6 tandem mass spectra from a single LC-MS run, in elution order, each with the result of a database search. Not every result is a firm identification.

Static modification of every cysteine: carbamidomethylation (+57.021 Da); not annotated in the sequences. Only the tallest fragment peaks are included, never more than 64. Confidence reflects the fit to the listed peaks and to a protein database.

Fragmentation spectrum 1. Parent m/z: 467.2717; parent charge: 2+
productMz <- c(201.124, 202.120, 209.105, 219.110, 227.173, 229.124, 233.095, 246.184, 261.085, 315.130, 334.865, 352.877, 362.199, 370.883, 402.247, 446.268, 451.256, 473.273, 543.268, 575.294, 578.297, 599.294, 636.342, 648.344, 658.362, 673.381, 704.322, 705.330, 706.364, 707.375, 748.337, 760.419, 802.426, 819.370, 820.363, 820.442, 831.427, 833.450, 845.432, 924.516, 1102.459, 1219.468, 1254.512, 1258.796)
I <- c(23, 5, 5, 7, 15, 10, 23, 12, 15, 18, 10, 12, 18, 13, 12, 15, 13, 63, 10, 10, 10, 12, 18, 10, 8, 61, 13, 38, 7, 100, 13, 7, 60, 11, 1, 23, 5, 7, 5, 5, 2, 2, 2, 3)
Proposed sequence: ILALDFNK
ID confidence: very weak, 30%
Identified fragments:
m/z 227.173: b2
m/z 636.342: y5
m/z 673.381: b6
m/z 707.375: y6
m/z 802.426: y7-18
m/z 820.442: y7

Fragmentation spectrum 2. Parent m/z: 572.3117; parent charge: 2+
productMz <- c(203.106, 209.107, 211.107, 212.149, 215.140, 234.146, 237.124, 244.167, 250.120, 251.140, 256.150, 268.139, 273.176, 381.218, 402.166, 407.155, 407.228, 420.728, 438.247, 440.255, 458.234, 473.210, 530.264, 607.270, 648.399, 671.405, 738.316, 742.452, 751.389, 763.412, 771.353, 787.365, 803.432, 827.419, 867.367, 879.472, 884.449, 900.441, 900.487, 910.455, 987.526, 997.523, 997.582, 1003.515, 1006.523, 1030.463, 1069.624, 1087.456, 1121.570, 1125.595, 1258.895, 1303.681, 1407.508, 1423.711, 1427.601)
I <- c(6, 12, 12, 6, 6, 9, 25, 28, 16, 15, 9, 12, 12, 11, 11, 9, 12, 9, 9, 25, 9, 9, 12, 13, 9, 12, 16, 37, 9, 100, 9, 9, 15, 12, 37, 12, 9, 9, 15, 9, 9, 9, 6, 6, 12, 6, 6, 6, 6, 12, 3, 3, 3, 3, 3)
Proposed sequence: RSPPPIDFSK
ID confidence: very strong, 98%
Elemental formula: C52H82N14O15
Identified fragments:
m/z 234.146: y2
m/z 381.218: y3
m/z 438.247: b4
m/z 648.399: b6
m/z 763.412: b7
m/z 803.432: y7
m/z 900.487: y8
m/z 987.526: y9
m/z 997.523: b9

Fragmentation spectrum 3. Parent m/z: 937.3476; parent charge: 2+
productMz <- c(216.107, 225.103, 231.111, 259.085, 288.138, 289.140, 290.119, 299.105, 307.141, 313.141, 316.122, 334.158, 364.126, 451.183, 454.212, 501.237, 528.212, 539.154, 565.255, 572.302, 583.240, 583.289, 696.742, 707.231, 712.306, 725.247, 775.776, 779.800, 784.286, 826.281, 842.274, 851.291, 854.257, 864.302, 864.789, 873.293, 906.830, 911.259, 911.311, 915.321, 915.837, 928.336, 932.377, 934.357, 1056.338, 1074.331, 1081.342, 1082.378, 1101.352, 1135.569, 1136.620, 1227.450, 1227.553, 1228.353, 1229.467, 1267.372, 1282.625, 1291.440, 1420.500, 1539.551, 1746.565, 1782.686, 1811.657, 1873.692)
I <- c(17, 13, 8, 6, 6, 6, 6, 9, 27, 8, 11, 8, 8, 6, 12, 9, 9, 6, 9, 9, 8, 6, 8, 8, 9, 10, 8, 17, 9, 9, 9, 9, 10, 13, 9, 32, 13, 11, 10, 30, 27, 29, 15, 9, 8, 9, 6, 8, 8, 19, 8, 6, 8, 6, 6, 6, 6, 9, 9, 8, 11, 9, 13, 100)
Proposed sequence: none found

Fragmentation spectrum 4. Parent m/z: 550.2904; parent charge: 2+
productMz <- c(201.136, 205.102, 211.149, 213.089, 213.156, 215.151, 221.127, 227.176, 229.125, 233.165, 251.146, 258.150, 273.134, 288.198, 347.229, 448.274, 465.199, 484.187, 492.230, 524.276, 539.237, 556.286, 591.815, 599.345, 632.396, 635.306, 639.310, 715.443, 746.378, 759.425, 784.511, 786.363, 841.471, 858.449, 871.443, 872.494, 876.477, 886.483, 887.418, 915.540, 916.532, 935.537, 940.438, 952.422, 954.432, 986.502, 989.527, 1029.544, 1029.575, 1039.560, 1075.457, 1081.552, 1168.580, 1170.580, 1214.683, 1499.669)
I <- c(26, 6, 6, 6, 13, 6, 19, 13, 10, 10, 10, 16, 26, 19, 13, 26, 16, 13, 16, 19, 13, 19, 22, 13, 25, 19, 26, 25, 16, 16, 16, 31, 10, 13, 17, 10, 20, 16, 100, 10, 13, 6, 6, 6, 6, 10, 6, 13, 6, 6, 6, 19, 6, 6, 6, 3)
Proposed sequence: LVTFFSEEK
ID confidence: strong, 90%
Elemental formula: C52H78N10O16
Identified fragments:
m/z 213.156: b2
m/z 258.150: y2-18
m/z 492.230: y4
m/z 639.310: y5
m/z 786.363: y6
m/z 887.418: y7
m/z 986.502: y8

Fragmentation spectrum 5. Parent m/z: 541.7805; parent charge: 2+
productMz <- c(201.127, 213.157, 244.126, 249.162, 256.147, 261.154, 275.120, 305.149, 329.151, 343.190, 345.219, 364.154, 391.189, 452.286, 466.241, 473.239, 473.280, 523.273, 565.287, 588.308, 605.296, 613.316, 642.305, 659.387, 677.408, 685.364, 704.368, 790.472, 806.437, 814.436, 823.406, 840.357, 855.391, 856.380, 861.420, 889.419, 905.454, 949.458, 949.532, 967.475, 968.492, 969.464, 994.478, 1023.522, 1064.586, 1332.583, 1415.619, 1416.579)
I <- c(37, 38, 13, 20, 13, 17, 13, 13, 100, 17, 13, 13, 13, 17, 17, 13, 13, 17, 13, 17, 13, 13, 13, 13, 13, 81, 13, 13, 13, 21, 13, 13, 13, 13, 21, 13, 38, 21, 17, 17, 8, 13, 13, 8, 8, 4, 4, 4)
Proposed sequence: none found

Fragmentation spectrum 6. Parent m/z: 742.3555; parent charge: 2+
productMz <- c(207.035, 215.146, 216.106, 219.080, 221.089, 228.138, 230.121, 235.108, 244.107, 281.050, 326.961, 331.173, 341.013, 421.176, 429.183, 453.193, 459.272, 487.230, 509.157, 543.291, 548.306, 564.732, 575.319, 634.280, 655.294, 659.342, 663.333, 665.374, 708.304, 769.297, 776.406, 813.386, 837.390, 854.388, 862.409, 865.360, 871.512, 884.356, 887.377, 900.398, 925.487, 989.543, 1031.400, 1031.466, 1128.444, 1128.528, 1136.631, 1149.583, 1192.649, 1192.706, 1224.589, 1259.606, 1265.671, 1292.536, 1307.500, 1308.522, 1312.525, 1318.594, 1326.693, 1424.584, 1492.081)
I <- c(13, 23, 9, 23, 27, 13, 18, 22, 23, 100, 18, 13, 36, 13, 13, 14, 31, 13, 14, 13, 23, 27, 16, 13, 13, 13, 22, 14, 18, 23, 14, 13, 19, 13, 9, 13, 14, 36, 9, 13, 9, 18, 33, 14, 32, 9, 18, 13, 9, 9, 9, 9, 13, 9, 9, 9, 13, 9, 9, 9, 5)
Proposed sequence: SMEFNVLDSLNSK
ID confidence: strong, 90%
Elemental formula: C63H102N16O23S
Identified fragments:
m/z 219.080: b2
m/z 548.306: y5
m/z 663.333: y6
m/z 708.304: b6

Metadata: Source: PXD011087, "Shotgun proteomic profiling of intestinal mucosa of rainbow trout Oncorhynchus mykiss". Species of origin: Oncorhynchus mykiss. Sample details: material: posterior intestinal mucosa; treatment: Yersinia ruckeri biotype 2 (A7959-11) bath exposure; time: 3 days post exposure; extract: FASP tryptic digest. The protease used was trypsin. Instrument for these spectra: TripleTOF 5600.